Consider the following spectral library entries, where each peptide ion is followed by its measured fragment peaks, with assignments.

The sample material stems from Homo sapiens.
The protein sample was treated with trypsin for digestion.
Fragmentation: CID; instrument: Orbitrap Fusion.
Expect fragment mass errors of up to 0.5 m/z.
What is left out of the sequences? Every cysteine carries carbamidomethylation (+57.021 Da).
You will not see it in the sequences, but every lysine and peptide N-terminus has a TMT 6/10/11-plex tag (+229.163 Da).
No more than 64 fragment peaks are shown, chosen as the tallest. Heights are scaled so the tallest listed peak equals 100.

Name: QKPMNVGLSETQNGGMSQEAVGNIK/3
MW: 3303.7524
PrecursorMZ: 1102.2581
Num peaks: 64
376.3 23 y1
660.4 79 y4
663.9 20 b8(2+)
707.7 16
715.4 14 b2
759.5 49 y5
762.8 16
822.4 45 b11(2+)
830.3 62 y6
831.3 14
886.3 36 b12(2+)
943.3 96 b13(2+) or b4
959.1 24
960.0 23
963.4 15
971.8 35 b14(2+)
983.4 22 y24(3+)
998.6 15
1000.3 53 b15(2+)
1020.4 19
1021.9 15
1027.3 17
1033.1 23
1035.7 15
1055.4 21
1056.4 22
1057.4 32 b5
1060.4 15
1061.1 16
1061.7 19
1063.6 15
1065.9 53 b16(2+)
1067.2 18
1070.0 18
1074.6 24
1083.0 30
1084.3 47
1090.6 20
1156.3 20
1173.3 43 b18(2+)
1174.1 39
1223.9 20
1237.6 32
1238.5 64 b19(2+)
1273.6 93 b20(2+)
1305.8 24 y10
1314.2 26 b21-18(2+)
1323.4 100 b21(2+)
1326.5 20 b8
1352.0 23 b22(2+)
1362.5 27 y11
1408.6 20 b23(2+)
1409.3 18
1419.7 27 y12
1456.3 23 b24-18(2+)
1465.4 43 b24(2+)
1474.2 20 y24(2+)
1534.0 19
1534.8 17
1542.9 17 b10
1575.8 16
1644.0 18 b11
1645.0 14 b11 isotope
1772.1 24
Certainty: 99%

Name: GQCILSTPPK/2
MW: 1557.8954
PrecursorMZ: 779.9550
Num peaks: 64
376.3 60 y1
377.3 14 y1 isotope
473.5 14 y2
547.0 10
570.4 79 y3
571.5 57
575.3 15 b3
576.5 13
658.1 13
660.2 13 a4
671.4 14 y4
672.5 16
688.3 25 b4
689.4 21
700.4 13
702.4 10
714.1 10
716.7 20
724.5 9
727.9 92
729.4 14
731.2 15
733.9 10
734.8 11
741.3 11
742.5 10
744.3 26
745.4 29
748.2 37
749.0 11
749.9 15
751.0 13
752.3 20
754.0 40
758.3 71 y5
759.4 82
761.1 10
762.5 100
764.6 17
765.5 23
766.3 16
768.8 22
771.5 98
801.3 18 b5
802.4 23
860.3 10
871.2 17 y6 or b6-17
872.3 18
888.2 17
889.3 21
945.3 9
962.3 11
971.1 13
972.6 35
985.3 12
989.2 30 b7
990.3 53
998.9 17
1045.9 17
1092.6 14
1401.7 26
1402.7 22
1404.7 16
1405.7 14
Certainty: 99%

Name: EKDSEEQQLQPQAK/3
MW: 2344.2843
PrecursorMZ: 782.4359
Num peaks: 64
336.9 5
376.3 7
416.4 9 b3(2+)
422.4 9
447.4 5 y2
509.2 11
548.4 4
562.5 5
580.3 5
597.8 7
611.7 4
633.3 10
647.3 8
652.9 5 b7(2+)
661.6 5
667.3 5
668.7 17
672.4 53 y4
673.6 23 y4 isotope
681.4 5
682.9 10
695.4 9
702.7 4
704.2 28
716.7 17 b2
717.4 19
718.3 13
725.2 5
736.3 6
739.8 21
744.7 5
746.7 12
747.5 10
750.6 5
751.5 7
752.3 4
753.9 14
756.3 6
758.9 4
761.1 83
764.5 16
765.8 6
768.2 17
770.9 10
773.5 30 b9(2+)
774.3 16
797.3 5
800.4 4
817.7 9
824.0 8
828.5 4
829.3 5
831.8 9 b3
837.8 100 b10(2+)
869.5 8
875.4 5
896.7 8 y6-17
910.8 6
913.4 4
940.4 6
963.2 12
999.2 6
1087.1 4
1094.7 5
Certainty: 99%